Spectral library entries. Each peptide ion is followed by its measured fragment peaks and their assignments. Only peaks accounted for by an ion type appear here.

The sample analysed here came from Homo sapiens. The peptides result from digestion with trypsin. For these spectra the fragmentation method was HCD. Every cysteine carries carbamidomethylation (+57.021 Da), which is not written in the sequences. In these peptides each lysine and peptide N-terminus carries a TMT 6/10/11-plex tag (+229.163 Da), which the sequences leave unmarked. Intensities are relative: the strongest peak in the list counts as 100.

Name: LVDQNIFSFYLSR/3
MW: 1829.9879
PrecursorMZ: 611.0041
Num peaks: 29
101.072 11 imm Q
112.087 6 imm R-17
120.081 100 imm F
136.076 28 imm Y
158.093 8 y(1)-17
175.119 27 y(1)
201.124 6 internal-LS
207.113 9 internal-FS-28
230.170 49 tag ion
235.108 10 internal-FS
245.124 8 y(2)-17
262.151 5 y(2)
315.259 8 a(1)
343.254 27 b(1)
358.209 5 y(3)-17
364.165 9 internal-FSF-18
375.235 7 y(3)
382.176 4 internal-FSF
398.171 7 internal-SFY
442.323 19 b(2)
538.302 8 y(4)
557.350 42 b(3)
657.413 6 a(4)
685.368 8 y(5)
685.408 28 b(4)
771.457 12 a(5)
772.399 27 y(6)
799.451 40 b(5)
919.467 35 y(7)
Conf.: 99%

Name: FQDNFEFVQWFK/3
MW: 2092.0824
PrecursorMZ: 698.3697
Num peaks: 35
101.072 8 imm Q
102.056 12 imm E
120.081 100 imm F
159.092 20 imm W
219.149 6 internal-FV-28
228.134 4 internal-VQ
230.077 1 internal-DN
230.170 22 tag ion
247.145 3 internal-FV
249.124 2 internal-FE-28
277.119 5 internal-FE
346.702 4 y(3)-17^2+
349.244 2 a(1)
376.276 36 y(1)
377.239 8 b(1)
505.298 10 b(2)
523.345 44 y(2)
603.298 2 b(3)-17
620.325 17 b(3)
706.375 2 a(4)
709.424 29 y(3)
734.367 27 b(4)
819.473 2 y(4)-18
820.454 8 y(4)-17
837.482 9 y(4)
853.441 8 a(5)
881.436 15 b(5)
936.548 2 y(5)
982.484 8 a(6)
993.452 2 b(6)-17
1010.479 41 b(6)
1129.554 5 a(7)
1157.548 11 b(7)
1256.614 3 b(8)
1384.672 1 b(9)
Conf.: 99%

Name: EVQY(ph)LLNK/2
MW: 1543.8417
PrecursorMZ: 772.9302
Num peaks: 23
136.076 18 imm Y
216.042 9 imm Y(ph)
230.170 100 tag ion
331.217 17 a(1)
359.212 48 b(1)
376.275 34 y(1)
430.287 10 a(2)
458.281 27 b(2)
490.318 27 y(2)
586.340 21 b(3)
603.403 15 y(3)
716.488 13 y(4)
723.940 21 prec-98^2+
763.922 15 prec-18^2+
764.416 16 prec-17^2+
829.370 20 b(4)
914.456 6 a(5)
942.451 14 b(5)
959.514 10 y(5)
1055.536 13 b(6)
1070.545 10 y(6)-17
1169.584 6 b(7)
1186.639 5 y(7)
Conf.: 99%

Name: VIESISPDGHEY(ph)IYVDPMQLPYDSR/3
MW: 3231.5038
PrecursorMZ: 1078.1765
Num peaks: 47
110.072 38 imm H
136.076 6 imm Y
167.093 9 internal-GH-28
175.119 7 y(1)
185.092 5 internal-SP
195.087 4 internal-GH
213.087 4 internal-PD
230.170 23 tag ion
262.151 69 y(2)
301.243 10 a(1)
324.130 5 internal-GHE
329.238 20 b(1)
357.159 12 internal-PMQ
373.079 5 internal-EY(ph)
376.150 4 internal-PYD
442.322 13 b(2)
536.210 5 internal-PDGHE
567.159 9 internal-GHEY(ph)
571.365 19 b(3)
620.269 8 y(5)-17
623.833 6 b(10)-18^2+
632.840 30 b(10)^2+
637.294 38 y(5)
640.387 4 b(4)-18
658.397 23 b(4)
688.356 8 b(11)-18^2+
697.361 61 b(11)^2+
750.377 12 y(6)
753.471 9 b(5)-18
771.480 23 b(5)
779.237 7 internal-PDGHEY(ph)
809.871 16 b(12)-18^2+
818.876 87 b(12)^2+
840.502 6 b(6)-18
858.513 42 b(6)
875.418 22 b(13)^2+
878.435 6 y(7)
956.951 8 b(14)^2+
1064.000 7 b(16)^2+
1070.592 22 b(8)
1089.501 5 y(9)-17
1106.529 100 y(9)
1127.615 22 b(9)
1221.557 14 y(10)
1264.669 4 b(10)
1320.619 6 y(11)
1483.683 10 y(12)
Conf.: 99%